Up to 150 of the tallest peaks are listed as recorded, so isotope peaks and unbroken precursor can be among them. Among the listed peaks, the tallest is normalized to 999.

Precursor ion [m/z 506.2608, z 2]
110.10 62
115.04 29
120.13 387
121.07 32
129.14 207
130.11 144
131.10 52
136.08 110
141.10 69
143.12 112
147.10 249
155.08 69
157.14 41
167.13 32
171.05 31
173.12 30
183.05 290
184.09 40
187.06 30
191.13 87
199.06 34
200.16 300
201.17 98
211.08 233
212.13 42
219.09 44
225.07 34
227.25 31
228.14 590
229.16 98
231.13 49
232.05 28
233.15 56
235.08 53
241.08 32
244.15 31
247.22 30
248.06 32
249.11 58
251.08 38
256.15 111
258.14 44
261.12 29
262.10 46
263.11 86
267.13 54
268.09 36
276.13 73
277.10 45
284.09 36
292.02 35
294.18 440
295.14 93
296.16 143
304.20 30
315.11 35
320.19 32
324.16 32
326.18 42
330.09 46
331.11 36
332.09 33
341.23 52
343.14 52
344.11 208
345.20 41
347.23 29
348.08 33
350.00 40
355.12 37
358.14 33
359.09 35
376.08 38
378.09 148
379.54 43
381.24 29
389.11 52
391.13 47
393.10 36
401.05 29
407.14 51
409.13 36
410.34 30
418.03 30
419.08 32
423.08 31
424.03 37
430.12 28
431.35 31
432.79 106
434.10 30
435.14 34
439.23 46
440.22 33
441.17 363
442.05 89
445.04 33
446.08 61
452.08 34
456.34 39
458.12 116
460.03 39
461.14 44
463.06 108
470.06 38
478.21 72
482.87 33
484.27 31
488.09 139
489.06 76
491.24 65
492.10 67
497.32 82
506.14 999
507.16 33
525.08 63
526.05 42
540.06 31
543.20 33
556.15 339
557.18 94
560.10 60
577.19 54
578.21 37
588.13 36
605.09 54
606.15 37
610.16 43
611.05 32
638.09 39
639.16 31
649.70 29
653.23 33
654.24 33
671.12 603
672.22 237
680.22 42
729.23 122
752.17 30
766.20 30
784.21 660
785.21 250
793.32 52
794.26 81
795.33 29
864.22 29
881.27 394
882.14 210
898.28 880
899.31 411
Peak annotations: 147.10 y1 +K, 294.18 y2 +F, 441.17 y3 +F, 556.15 y4 +N[Deamidated], 671.12 y5 +D, 784.21 y6 +L, 898.28 y7 +N, 228.14 b2 +IN, 129.14 y1-H2O, 276.13 y2-H2O, 211.08 b2-NH3, 324.16 b3-NH3, 200.16 a2, 497.32 p-H2O++, 120.13 imm F, 442.05 y3 isotope, 557.18 y4 isotope, 672.22 y5 isotope, 785.21 y6 isotope, 899.31 y7 isotope
Proposed peptide: INLDN[Deamidated]FFK (confidence 0.99)
Modified residues: deamidation on N5
Chemical formula: C48H70N10O14
Explained intensity: 44%
Bond coverage: 7 of 7
Order taken from the database: none

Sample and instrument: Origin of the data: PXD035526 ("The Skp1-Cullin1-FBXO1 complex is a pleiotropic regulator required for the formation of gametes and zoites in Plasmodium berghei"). The sample comes from Plasmodium berghei anka. The sample: strain: ANKA; extract: anti-HA co-immunoprecipitation. Fragments were measured at unit resolution, so match them within 0.5 m/z.